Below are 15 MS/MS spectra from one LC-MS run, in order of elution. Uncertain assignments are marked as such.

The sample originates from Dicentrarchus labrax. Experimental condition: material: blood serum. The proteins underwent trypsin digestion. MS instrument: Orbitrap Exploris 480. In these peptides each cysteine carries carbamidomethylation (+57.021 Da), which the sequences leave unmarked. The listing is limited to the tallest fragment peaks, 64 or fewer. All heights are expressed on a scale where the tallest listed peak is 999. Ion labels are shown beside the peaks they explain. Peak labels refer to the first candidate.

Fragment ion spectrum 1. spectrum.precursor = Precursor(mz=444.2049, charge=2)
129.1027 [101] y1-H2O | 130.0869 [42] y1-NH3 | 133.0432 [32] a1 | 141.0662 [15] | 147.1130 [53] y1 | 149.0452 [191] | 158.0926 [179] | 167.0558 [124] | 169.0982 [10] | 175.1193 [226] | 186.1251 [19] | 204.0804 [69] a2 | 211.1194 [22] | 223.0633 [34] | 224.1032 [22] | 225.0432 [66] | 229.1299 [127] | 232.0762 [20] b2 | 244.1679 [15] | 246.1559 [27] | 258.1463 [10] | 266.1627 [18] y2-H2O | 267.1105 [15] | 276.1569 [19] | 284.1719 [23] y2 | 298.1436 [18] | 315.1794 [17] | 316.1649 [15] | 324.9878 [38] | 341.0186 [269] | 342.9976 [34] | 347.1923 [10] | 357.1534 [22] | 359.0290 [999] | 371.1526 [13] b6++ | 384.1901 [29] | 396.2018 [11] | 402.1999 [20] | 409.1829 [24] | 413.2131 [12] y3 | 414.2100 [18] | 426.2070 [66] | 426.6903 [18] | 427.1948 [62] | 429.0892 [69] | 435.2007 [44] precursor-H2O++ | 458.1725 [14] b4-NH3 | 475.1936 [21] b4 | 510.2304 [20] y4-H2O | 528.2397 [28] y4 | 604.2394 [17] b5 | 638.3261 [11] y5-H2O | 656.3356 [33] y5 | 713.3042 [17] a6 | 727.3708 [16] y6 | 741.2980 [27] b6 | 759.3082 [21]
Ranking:
* CAKDEHK (0.90)
Monoisotopic mass: 886.3967 Da
Matched intensity: 18%
Protein match: Cystatin kininogen-type domain-containing protein (kng1, A0A8P4KQN8)
Neutral mass: 886.395 Da

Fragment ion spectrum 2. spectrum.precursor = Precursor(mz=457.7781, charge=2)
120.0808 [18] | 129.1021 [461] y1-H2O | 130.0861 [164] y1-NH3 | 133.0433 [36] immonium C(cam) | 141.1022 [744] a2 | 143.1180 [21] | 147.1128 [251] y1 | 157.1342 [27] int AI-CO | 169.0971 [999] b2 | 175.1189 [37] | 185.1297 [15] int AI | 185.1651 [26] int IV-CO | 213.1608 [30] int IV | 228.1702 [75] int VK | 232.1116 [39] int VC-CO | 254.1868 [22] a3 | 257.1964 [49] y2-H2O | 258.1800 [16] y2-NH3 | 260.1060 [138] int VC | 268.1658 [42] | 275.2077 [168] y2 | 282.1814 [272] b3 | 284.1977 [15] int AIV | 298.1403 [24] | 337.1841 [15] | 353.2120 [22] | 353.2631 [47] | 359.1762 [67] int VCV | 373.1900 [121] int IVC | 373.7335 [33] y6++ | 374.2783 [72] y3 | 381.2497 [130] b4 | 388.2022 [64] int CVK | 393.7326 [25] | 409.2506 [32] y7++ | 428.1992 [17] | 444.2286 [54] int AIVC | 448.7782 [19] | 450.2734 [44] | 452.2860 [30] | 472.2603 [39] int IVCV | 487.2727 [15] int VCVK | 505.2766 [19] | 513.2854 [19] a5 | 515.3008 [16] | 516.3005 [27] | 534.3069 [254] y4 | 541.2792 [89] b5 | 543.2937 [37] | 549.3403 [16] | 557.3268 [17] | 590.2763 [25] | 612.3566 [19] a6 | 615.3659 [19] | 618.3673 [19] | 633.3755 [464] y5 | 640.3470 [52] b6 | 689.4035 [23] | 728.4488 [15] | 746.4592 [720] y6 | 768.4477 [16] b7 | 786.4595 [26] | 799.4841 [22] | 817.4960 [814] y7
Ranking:
* PAIVCVKK (0.99)
Monoisotopic mass: 913.5419 Da
Matched intensity: 91%
Neutral mass: 913.542 Da

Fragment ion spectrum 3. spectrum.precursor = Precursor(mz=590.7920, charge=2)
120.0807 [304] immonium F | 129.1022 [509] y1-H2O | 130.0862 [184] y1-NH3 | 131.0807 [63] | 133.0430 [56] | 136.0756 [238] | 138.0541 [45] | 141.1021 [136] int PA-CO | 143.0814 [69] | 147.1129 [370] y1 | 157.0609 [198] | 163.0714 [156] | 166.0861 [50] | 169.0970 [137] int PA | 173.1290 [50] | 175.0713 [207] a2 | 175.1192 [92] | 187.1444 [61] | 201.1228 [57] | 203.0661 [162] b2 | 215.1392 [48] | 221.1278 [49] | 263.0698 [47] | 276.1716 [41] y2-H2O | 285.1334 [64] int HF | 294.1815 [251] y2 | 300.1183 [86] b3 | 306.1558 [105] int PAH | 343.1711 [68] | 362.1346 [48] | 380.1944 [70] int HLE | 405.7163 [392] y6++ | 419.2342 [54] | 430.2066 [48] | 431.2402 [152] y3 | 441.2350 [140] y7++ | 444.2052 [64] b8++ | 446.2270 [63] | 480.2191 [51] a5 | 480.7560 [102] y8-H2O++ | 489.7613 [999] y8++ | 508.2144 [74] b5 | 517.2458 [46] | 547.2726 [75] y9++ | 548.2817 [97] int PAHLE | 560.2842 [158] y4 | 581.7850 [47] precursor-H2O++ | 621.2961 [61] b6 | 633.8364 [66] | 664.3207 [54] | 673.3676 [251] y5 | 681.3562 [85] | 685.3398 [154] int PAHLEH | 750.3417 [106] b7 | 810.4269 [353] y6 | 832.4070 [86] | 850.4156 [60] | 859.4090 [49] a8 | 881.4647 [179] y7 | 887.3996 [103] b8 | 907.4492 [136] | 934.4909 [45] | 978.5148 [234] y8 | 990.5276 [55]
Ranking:
* SDPAHLEHFK (0.99)
Monoisotopic mass: 1179.5673 Da
Matched intensity: 75%
Protein match: Apolipoprotein M (A0A8C4EC96)
Neutral mass: 1179.569 Da

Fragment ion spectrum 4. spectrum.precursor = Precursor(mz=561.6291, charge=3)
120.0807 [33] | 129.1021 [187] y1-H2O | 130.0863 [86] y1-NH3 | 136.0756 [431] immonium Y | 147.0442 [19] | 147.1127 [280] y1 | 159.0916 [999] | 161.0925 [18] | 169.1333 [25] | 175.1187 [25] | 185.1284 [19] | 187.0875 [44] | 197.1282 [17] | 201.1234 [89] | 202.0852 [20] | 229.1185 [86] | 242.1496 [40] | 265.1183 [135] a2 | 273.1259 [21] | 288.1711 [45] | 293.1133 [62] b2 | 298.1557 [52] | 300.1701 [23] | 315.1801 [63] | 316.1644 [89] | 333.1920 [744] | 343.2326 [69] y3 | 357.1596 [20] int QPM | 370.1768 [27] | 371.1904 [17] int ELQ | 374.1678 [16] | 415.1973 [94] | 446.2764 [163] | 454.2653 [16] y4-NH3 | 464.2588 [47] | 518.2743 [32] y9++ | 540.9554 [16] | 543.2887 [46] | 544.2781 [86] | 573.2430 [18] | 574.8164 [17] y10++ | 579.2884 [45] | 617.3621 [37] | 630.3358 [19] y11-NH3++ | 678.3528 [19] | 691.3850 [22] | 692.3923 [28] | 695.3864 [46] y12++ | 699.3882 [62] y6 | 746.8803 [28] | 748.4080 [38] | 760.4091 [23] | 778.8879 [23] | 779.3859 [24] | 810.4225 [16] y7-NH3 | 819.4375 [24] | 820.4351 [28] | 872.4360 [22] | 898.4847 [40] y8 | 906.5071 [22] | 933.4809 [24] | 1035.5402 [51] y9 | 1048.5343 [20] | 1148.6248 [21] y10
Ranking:
* YELQIHAQPMQPVK via the M+1 peak (0.99)
Monoisotopic mass: 1680.8658 Da
Matched intensity: 32%
Protein match: Inter-alpha-trypsin inhibitor heavy chain 3b, tandem duplicate 1 (LOC127372346, A0A8P4KPX1)
Neutral mass: 1681.865 Da (M+1 peak)

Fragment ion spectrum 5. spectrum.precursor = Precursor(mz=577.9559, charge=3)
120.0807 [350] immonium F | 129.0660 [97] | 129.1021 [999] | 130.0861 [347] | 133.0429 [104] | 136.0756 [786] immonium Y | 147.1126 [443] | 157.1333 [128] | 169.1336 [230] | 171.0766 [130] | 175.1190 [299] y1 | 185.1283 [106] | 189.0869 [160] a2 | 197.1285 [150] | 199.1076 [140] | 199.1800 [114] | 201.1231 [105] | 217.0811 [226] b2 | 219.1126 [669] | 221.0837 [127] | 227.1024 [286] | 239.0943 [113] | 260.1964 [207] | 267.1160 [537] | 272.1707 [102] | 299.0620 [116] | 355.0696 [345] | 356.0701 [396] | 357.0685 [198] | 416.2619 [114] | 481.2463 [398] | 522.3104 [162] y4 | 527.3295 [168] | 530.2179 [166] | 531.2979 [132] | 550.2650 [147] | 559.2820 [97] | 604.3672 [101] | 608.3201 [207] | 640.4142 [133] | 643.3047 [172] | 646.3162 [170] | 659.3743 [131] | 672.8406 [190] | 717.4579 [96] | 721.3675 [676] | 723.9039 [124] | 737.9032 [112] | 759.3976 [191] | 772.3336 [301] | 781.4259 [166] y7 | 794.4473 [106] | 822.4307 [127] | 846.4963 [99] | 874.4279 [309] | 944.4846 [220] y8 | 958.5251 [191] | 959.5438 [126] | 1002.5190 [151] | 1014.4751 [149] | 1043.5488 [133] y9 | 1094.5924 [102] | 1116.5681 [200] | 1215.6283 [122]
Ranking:
* TDAN[Deamidated]GTKVYSTASFLR (0.70)
* something unlisted (0.30)
Neutral mass: 1730.846 Da

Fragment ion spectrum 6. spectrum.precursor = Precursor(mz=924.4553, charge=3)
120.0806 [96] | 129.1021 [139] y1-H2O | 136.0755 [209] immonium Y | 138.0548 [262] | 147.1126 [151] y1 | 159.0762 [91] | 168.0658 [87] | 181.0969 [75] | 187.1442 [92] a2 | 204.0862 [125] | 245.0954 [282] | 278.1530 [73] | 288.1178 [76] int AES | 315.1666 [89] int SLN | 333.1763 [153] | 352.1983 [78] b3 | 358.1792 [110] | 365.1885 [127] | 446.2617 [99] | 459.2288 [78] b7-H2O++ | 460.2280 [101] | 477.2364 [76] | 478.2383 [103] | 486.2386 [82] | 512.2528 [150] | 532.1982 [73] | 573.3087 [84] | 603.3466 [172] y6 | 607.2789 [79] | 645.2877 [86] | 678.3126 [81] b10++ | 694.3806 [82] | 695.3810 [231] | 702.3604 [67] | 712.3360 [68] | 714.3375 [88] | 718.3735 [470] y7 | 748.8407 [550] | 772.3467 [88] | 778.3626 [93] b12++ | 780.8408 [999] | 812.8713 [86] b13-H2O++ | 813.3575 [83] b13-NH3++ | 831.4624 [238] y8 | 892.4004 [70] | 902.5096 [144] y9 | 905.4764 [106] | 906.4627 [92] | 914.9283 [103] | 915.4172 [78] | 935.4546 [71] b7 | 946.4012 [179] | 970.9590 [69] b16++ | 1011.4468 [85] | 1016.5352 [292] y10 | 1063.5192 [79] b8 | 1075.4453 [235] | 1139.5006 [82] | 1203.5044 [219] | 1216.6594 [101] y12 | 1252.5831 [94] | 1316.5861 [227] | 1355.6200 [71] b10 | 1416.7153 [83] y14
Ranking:
* TLHKYEYQYEAESLNAIN[Deamidated]GASQLK (0.90)
Monoisotopic mass: 2770.3450 Da
Matched intensity: 33%
Protein match: Vitellogenin domain-containing protein (apobb.1, A0A8C4GX89)
Neutral mass: 2770.344 Da

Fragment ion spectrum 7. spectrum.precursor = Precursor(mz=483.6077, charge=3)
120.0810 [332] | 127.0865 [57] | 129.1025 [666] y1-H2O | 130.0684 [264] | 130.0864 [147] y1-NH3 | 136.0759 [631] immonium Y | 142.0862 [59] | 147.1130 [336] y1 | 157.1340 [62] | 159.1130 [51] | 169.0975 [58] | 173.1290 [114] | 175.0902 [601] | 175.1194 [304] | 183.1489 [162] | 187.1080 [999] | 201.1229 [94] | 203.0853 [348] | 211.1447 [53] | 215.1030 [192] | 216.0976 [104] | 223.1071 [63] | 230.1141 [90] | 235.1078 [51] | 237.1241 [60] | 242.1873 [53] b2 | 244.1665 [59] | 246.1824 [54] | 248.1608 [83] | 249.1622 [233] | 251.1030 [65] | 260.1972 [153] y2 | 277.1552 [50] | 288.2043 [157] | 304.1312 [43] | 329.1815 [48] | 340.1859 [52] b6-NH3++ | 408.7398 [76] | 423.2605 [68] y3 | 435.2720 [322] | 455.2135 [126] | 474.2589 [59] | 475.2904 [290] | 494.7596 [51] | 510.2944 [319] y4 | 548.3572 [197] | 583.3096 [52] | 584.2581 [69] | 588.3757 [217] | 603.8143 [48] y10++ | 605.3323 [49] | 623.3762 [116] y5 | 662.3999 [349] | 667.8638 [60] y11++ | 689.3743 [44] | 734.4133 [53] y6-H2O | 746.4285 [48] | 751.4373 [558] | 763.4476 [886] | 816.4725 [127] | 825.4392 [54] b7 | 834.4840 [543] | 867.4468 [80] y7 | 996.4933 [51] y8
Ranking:
* IKPLEDEISYLK via the M+1 peak (0.99)
Monoisotopic mass: 1446.7970 Da
Matched intensity: 24%
Protein match: B30.2/SPRY domain-containing protein (si:ch211-14a17.10, A0A8P4GA14)
Neutral mass: 1447.801 Da (M+1 peak)

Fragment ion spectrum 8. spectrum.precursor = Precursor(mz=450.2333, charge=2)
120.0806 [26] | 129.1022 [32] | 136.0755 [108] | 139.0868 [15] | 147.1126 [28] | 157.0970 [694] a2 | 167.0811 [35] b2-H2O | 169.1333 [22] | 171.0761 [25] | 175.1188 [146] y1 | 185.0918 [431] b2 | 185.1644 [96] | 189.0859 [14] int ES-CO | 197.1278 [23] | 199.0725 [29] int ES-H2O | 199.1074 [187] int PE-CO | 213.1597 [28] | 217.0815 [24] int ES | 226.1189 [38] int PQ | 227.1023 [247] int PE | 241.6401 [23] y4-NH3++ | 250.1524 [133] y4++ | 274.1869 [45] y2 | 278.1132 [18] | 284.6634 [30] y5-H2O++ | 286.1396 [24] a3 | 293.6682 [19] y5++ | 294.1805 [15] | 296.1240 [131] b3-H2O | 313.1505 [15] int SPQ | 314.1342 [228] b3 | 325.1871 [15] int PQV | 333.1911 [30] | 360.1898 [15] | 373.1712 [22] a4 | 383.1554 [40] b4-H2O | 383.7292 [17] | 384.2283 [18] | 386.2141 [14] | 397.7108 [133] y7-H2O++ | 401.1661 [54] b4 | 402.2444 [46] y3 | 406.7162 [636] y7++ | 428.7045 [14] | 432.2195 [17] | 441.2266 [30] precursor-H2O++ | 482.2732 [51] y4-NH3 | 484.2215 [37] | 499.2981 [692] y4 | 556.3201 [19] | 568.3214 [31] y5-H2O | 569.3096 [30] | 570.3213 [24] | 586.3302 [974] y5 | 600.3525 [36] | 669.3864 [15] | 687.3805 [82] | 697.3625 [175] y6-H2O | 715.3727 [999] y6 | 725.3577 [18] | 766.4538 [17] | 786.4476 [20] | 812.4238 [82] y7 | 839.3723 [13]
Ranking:
* SPESPQVR (0.99)
Monoisotopic mass: 898.4508 Da
Matched intensity: 88%
Protein match: Globin domain-containing protein (LOC127357144, A0A8P4KR17)
Neutral mass: 898.452 Da

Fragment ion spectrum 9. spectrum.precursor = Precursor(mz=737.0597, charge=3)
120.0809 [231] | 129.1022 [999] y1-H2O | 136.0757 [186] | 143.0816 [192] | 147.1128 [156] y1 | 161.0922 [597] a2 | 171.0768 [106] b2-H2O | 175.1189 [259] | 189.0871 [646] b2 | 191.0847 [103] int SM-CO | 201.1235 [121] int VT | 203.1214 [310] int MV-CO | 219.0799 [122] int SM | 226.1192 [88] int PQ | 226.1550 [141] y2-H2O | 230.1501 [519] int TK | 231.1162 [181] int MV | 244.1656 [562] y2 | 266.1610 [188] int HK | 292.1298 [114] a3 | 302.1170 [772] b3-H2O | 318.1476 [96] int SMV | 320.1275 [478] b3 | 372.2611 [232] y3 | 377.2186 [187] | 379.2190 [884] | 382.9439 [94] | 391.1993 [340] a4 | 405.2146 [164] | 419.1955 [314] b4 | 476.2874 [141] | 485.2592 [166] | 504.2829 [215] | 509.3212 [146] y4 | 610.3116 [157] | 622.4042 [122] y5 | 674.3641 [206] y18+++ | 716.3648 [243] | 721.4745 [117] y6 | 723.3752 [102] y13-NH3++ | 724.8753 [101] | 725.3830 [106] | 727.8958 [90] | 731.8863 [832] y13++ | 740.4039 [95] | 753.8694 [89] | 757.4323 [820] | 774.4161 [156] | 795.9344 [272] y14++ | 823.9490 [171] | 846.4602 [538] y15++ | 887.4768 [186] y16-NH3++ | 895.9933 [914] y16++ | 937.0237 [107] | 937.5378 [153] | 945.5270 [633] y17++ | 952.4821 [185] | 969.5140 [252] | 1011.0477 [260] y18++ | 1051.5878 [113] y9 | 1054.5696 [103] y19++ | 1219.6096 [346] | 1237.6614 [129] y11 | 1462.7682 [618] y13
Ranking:
* TSMVVTKPQGENTDVLHKPK (0.99)
Monoisotopic mass: 2208.1573 Da
Matched intensity: 68%
Protein match: Inter-alpha-trypsin inhibitor heavy chain 3b, tandem duplicate 1 (LOC127372346, A0A8P4KPX1)
Neutral mass: 2208.157 Da

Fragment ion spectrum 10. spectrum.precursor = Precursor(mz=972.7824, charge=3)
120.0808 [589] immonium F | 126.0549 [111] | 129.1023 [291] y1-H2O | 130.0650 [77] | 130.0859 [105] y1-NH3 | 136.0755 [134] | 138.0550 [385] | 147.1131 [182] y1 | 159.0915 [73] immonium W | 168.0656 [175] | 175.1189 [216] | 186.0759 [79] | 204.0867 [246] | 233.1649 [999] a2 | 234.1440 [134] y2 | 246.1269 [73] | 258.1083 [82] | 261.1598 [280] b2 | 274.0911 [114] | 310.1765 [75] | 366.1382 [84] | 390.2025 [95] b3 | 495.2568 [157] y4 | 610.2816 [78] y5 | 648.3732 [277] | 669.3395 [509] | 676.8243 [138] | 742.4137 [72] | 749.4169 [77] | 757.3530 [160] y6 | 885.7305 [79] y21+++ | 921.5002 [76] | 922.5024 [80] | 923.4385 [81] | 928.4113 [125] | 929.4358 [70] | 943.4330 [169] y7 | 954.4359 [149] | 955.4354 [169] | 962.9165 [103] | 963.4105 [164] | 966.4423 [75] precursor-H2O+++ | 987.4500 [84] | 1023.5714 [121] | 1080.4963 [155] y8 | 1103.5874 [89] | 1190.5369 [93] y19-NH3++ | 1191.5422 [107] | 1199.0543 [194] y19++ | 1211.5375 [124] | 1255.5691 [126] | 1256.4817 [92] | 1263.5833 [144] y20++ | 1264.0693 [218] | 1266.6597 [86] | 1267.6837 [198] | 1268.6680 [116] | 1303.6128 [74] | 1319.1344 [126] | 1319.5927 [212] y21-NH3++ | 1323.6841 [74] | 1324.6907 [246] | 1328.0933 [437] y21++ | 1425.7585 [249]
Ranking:
* FIEEGETVRLECKDEHWFDNFSK via the M+1 peak (0.90)
Monoisotopic mass: 2914.3232 Da
Matched intensity: 44%
Protein match: Sushi domain-containing protein (LOC127362481, A0A8P4GD71)
Neutral mass: 2915.325 Da (M+1 peak)

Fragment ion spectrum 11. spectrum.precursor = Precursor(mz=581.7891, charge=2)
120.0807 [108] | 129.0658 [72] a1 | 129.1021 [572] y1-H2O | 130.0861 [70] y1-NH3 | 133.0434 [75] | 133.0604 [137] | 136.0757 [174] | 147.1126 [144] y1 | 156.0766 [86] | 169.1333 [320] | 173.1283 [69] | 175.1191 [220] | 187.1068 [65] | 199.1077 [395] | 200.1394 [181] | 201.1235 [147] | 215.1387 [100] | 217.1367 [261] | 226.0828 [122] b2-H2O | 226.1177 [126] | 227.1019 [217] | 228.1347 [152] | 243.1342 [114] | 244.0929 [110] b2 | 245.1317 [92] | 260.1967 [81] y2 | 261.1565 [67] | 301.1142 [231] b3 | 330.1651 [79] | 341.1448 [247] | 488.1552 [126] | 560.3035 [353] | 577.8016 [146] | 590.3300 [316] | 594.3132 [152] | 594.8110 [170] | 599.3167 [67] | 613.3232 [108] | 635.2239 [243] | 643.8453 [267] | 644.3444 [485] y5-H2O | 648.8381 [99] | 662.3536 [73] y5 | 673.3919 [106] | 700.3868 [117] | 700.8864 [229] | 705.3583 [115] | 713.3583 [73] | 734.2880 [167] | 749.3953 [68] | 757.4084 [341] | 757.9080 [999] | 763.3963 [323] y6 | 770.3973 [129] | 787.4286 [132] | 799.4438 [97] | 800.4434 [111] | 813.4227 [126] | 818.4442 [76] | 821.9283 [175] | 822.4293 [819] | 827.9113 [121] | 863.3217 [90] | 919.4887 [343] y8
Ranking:
* [Acetyl]-NSGVTWDTLK (0.80)
* something unlisted (0.20)
Neutral mass: 1161.564 Da

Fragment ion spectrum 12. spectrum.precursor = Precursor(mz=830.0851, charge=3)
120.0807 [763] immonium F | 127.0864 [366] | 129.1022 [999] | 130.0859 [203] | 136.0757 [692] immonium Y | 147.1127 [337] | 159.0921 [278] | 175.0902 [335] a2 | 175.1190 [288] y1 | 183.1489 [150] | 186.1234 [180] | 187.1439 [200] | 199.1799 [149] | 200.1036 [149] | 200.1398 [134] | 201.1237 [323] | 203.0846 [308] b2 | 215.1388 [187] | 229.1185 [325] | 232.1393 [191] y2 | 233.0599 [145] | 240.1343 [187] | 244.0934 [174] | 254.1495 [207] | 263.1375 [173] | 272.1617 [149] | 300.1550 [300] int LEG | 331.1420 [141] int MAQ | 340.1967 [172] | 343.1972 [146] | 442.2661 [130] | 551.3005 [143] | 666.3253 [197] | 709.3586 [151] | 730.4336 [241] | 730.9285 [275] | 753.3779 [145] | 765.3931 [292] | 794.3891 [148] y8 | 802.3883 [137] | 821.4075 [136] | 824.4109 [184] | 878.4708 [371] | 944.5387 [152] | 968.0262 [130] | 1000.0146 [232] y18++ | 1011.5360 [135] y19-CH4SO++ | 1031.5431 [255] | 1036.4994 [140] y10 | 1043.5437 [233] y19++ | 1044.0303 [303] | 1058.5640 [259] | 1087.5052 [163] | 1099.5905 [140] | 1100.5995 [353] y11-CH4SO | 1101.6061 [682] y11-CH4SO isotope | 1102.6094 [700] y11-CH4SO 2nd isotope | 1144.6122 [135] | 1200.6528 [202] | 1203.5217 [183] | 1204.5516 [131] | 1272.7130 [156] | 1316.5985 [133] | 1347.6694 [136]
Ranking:
* AMAQSPFNLLSYKLEGTGM[Oxidation]LSGR via the M+1 peak (0.50)
* something unlisted (0.50)
Neutral mass: 2487.233 Da (M+1 peak)

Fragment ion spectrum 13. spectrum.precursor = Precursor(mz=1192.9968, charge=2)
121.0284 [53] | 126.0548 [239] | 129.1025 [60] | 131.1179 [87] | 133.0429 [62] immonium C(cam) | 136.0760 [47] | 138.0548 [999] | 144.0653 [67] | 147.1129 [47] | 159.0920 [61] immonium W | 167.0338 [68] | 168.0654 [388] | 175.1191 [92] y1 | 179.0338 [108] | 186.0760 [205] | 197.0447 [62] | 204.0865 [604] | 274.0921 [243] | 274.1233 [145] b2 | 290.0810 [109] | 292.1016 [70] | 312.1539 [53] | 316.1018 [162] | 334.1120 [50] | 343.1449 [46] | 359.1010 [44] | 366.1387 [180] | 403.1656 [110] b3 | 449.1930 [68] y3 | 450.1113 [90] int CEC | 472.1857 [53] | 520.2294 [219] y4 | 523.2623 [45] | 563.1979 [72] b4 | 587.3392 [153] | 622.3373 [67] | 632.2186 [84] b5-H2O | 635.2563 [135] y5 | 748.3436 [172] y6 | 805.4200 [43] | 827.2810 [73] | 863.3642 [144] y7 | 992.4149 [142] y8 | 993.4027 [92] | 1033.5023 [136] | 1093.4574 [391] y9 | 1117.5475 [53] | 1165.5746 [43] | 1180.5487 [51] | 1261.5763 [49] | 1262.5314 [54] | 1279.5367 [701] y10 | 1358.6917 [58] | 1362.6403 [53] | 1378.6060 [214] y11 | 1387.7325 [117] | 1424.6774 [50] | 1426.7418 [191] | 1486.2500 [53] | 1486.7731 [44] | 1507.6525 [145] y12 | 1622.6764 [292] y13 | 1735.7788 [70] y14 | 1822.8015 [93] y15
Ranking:
* LCECSIDEVWTEDLDANCR (0.75)
* something unlisted (0.25)
Neutral mass: 2383.979 Da

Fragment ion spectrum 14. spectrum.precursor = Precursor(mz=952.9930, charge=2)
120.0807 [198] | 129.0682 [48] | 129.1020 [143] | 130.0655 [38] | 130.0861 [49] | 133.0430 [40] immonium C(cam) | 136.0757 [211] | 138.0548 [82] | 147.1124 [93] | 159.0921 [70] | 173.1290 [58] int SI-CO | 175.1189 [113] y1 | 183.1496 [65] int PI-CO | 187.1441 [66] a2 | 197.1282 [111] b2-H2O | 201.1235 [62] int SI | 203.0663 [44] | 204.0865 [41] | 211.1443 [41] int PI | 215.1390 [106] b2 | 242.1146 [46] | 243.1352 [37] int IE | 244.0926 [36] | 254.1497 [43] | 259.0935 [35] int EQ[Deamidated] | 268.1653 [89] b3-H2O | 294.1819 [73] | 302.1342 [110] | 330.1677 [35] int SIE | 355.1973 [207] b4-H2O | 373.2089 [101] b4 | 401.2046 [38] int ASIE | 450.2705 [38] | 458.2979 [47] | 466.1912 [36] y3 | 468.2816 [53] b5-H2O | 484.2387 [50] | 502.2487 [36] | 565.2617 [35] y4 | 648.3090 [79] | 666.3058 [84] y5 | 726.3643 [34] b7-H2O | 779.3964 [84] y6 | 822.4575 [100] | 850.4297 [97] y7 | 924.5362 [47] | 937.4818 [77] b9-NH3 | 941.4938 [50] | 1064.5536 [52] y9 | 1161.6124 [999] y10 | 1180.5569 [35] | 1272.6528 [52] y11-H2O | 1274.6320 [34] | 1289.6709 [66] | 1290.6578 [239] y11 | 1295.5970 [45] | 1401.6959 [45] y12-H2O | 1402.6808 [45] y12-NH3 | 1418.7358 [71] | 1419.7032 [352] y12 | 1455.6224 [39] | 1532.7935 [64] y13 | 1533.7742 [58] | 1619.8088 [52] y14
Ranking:
* LTASIEQ[Deamidated]PITALTVCMR (0.99)
Monoisotopic mass: 1903.9747 Da
Matched intensity: 63%
Protein match: Pentraxin family member (LOC127373085, A0A8C4HUZ1)
Neutral mass: 1903.971 Da

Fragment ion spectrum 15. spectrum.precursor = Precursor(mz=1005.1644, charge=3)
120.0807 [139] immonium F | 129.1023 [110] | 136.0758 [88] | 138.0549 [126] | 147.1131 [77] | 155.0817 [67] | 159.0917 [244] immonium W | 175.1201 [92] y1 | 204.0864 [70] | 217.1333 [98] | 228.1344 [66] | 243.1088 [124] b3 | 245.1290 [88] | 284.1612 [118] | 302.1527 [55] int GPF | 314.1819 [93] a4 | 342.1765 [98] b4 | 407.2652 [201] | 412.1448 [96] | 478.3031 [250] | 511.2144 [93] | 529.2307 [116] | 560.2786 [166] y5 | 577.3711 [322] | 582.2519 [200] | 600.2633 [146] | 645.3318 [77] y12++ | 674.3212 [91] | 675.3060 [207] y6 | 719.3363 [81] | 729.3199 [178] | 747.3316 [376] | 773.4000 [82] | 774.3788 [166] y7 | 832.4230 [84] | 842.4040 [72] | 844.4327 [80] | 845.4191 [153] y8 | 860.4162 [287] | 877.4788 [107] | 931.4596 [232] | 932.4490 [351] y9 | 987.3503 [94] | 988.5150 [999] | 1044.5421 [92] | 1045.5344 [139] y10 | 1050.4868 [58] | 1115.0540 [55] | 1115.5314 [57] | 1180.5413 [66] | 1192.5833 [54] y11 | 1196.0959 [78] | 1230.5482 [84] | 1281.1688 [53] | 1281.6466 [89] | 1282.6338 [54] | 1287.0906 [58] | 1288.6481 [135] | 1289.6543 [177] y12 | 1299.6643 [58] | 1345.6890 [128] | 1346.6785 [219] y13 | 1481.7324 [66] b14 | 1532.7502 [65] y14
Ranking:
* AGNVGFTFEKETSLWGPFLSAVN[Deamidated]GEQAR (0.98)
Monoisotopic mass: 3012.4618 Da
Matched intensity: 30%
Protein match: Transcobalamin-like C-terminal domain-containing protein (tcn2, A0A8C4IJE5)
Neutral mass: 3012.471 Da